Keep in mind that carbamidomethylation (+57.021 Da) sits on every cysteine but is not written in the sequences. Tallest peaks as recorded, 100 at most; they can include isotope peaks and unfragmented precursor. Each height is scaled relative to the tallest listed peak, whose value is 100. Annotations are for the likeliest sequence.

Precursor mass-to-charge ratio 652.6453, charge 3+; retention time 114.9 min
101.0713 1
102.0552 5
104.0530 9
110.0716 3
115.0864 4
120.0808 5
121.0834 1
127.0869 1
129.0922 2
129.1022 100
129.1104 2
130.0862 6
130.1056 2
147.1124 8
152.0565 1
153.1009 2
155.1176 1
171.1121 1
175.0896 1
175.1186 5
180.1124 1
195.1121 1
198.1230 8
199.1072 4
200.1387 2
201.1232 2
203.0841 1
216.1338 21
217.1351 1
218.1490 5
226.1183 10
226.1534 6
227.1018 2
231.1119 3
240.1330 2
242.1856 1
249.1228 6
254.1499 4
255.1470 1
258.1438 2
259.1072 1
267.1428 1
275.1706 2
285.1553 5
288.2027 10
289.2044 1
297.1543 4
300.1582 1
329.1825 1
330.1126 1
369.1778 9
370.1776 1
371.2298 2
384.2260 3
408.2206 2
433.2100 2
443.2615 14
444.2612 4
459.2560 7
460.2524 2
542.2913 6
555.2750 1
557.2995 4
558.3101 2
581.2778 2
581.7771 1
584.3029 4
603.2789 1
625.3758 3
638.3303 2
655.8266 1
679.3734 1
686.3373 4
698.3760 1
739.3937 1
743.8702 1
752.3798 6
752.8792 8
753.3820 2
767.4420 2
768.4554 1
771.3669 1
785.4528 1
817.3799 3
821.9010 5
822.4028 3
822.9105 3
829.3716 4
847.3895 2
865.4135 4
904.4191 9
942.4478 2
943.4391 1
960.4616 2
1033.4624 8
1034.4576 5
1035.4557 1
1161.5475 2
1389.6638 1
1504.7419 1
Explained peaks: y1 +K = 147.1124, y2 +A = 218.1490, y4 +PQ = 443.2615, y5 +N = 557.2995, y6 +E = 686.3373, y7 +M = 817.3799, y8 +S = 904.4191, y9 +E = 1033.4624, y10 +K = 1161.5475, y10++ = 581.2778, y12 +DI = 1389.6638, b2 +SK = 216.1338, y1-H2O = 129.1022, y1-NH3 = 130.0862, y2-H2O = 200.1387, y2-NH3 = 201.1232, y3-NH3 = 329.1825, y15-H3PO4++ = 821.9010, b2-H2O = 198.1230, b2-NH3 = 199.1072, b3-H3PO4 = 285.1553, b6-H3PO4 = 584.3029, internal-PQA = 297.1543, internal-IKE = 371.2298, Imm-Q = 101.0713, Imm-E = 102.0552, Imm-M = 104.0530, y1-H2O 13C = 130.1056, b2 13C = 217.1351, y4 13C = 444.2612, y10++ 13C = 581.7771, y15-H3PO4++ 13C = 822.4028, y15-H3PO4++ 13C2 = 822.9105, y9 13C = 1034.4576, y9 13C2 = 1035.4557
Best hit: SKS(+79.97)LADIKESMENPQAK
Estimated confidence: very strong, 98%
PTMs: phosphorylation on S3
Bonds covered: 11 of 16
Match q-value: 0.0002
From protein: Calmodulin-regulated spectrin-associated protein 2 (CAMSAP2, Q08AD1)
Location: 842-858
Precursor neutral mass: 1954.914 Da
Order not shown by the fragments: S1-K2, S3-A5, D6-I7, P14-Q15

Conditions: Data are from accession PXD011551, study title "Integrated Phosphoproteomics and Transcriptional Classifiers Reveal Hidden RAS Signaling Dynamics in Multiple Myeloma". Sampled organism(s): Homo sapiens. Sample details: health: multiple myeloma; strain: AMO-1; extract: phosphopeptide enrichment (Fe3+-IMAC). Digestion was done with trypsin. Instrument = Q Exactive Plus; fragmentation = HCD.